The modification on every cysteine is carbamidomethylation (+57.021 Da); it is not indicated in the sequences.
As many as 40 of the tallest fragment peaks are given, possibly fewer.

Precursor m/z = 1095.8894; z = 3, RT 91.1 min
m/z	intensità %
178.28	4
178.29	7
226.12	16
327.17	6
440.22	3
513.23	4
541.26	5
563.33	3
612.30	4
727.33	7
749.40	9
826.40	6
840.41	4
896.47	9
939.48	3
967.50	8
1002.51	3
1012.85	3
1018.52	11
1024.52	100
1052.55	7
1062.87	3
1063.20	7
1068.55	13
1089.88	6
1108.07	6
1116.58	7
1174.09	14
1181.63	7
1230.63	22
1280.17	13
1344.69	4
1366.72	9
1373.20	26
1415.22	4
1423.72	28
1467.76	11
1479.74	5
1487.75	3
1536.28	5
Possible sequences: {"VDPQTGEVIDQGTLDHLTGQLTAFGEFIQR": 0.99}
Mods: none
Chemical formula: C144H225N39O49
Monoisotopic mass: 3284.6313 Da
Explained intensity: 91%
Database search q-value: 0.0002
Protein match: Quinone reductase (chrR, P0AGE7)
Organism: Escherichia coli
Stretches of unproven order: G12-L17, G19-Q20, G25-E26, F27-R30
Peaks accounted for: 1024.52 -> y28+++, 1423.72 -> y26++, 1373.20 -> y25++, 1230.63 -> y22++, 226.12 -> PQ internal, 1174.09 -> y21++, 1068.55 -> y9, 1280.17 -> y23++, 1467.76 -> y13, 896.47 -> y7, 1366.72 -> y12, 749.40 -> y6, 967.50 -> y8, 1181.63 -> y10, 1116.58 -> y20++, 1063.20 -> y29+++ iso1, 727.33 -> b7, 1052.55 -> y19++, 1089.88 -> parent-H2O+++, 826.40 -> b8, 327.17 -> PQT internal, 1108.07 -> y20-NH3++, 541.26 -> b5, 1536.28 -> y28++, 1344.69 -> y24++, 513.23 -> PQTGE internal, 1415.22 -> y26-NH3++, 612.30 -> PQTGEV internal, 1487.75 -> y27++, 440.22 -> b4, 939.48 -> b9, 563.33 -> y4, 1062.87 -> y29+++

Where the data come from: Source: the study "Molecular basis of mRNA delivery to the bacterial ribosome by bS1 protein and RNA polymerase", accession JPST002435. In terms of species, the sample is from Escherichia coli. Sample conditions: fraction: peptide SEC fraction 7. The protein sample was treated with trypsin for digestion. Instrument: Orbitrap Fusion Lumos; fragmentation: HCD.